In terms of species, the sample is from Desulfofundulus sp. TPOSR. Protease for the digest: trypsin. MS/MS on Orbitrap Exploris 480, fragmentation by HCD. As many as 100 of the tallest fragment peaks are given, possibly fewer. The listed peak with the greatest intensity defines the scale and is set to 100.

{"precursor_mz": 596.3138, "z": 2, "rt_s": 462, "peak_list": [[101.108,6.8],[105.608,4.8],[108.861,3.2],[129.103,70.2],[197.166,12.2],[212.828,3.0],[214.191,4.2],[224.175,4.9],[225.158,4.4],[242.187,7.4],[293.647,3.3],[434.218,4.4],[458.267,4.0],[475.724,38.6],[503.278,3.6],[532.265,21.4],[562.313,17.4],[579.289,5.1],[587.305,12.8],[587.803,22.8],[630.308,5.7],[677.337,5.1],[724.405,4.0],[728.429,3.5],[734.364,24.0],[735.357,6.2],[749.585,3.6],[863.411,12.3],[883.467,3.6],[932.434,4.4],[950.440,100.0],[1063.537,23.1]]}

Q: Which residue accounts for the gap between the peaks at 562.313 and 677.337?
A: The gap is 115.024, which matches aspartate (D), residue mass 115.027.

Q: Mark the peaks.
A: [(434.218, "y4"), (562.313, "y5 +K"), (677.337, "y6 +D"), (734.364, "y7 +G"), (863.411, "y8 +E"), (950.440, "y9 +S"), (475.724, "y9^2+"), (1063.537, "y10 +I"), (532.265, "y10^2+"), (242.187, "b2 +KI"), (458.267, "b4 +SE"), (630.308, "b6 +GD"), (932.434, "y9-H2O"), (224.175, "b2-H2O"), (225.158, "b2-NH3"), (101.108, "a1"), (214.191, "a2"), (587.305, "precursor-H2O^2+"), (587.803, "precursor-NH3^2+")]

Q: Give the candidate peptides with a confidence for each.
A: KISEGDKMAGR, secure

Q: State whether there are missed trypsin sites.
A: 2, located after K1 and K7.

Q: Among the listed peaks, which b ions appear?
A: b2, b4 and b6.